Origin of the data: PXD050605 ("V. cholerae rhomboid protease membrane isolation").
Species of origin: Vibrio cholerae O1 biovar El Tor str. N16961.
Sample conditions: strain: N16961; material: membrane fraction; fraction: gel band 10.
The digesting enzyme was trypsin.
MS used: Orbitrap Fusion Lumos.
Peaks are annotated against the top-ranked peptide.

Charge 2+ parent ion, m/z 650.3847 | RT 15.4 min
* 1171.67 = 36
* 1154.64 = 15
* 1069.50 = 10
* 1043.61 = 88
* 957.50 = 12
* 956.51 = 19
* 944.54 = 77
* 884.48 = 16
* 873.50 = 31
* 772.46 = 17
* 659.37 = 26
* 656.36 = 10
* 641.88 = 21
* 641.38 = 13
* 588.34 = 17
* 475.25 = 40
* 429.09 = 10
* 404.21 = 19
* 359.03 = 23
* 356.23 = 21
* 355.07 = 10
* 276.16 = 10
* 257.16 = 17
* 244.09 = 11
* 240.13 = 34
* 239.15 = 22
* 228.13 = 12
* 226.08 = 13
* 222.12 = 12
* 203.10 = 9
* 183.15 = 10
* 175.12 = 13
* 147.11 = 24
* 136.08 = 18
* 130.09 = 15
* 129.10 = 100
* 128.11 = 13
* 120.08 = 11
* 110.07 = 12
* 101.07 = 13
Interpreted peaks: 101.07: immonium Q; 129.10: y1-H2O; 130.09: y1-NH3; 147.11: y1; 228.13: int QV; 239.15: b2-H2O; 240.13: b2-NH3; 257.16: b2; 276.16: y2; 356.23: b3; 404.21: y4; 475.25: y5; 588.34: y6; 641.38: precursor-H2O^2; 641.88: precursor-NH3^2; 659.37: y7; 772.46: y8; 873.50: y9; 944.54: y10; 1043.61: y11; 1154.64: y12-NH3; 1171.67: y12
Possible peptides: {"KQVATLAIAGAEK": 0.99}
Mods: none; Explained intensity: 74%; Backbone bonds with an ion: 11 of 12; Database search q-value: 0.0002; Protein's organism: Vibrio cholerae; Precursor neutral mass: 1298.755 Da